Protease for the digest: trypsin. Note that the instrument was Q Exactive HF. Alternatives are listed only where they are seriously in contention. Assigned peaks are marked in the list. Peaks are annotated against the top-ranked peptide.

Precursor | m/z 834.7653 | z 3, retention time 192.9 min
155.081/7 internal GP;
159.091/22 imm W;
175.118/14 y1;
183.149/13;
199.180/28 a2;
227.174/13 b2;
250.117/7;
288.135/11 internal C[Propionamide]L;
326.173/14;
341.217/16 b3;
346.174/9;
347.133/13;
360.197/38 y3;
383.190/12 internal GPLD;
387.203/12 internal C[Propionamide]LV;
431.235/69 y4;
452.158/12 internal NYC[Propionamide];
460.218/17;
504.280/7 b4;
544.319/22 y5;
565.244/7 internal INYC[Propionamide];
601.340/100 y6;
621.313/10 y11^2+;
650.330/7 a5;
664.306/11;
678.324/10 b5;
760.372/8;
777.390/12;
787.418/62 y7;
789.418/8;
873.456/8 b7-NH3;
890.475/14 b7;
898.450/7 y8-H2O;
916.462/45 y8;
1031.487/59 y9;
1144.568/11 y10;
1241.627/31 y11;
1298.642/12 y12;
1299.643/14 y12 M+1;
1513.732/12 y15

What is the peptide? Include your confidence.
* LINYC[Propionamide]LVVGGTGPLDEWGIAGQR	probable

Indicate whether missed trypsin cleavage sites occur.
Missed cleavages: none.